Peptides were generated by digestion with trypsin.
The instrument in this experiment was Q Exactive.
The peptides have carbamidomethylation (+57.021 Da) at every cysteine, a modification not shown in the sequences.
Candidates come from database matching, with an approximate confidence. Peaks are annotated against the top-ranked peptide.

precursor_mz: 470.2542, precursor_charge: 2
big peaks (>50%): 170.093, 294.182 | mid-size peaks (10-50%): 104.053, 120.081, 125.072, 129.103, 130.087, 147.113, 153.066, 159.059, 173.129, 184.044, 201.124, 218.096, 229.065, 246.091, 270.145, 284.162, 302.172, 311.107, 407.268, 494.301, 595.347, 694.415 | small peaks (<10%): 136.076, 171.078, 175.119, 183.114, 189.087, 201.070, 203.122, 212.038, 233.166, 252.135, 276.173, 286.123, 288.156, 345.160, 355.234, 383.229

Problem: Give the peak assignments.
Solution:
m/z 104.053: immonium M
m/z 120.081: immonium F
m/z 129.103: y1-18
m/z 130.087: y1-17
m/z 147.113: y1
m/z 171.078: int(TS-18)
m/z 173.129: int(VT-28)
m/z 183.114: int(VT-18)
m/z 189.087: int(TS)
m/z 201.124: int(VT)
m/z 218.096: a2
m/z 229.065: b2-17
m/z 246.091: b2
m/z 270.145: int(VTS-18)
m/z 276.173: y2-18
m/z 284.162: int(TSL-18)
m/z 288.156: int(VTS)
m/z 294.182: y2
m/z 302.172: int(TSL)
m/z 345.160: b3
m/z 407.268: y3
m/z 494.301: y4
m/z 595.347: y5
m/z 694.415: y6

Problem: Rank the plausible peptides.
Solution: NMVTSLFK (0.99)

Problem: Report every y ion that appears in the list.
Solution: y1, y2, y3, y4, y5 and y6.

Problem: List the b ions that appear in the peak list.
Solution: b2 and b3.

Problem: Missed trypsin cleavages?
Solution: No missed cleavages.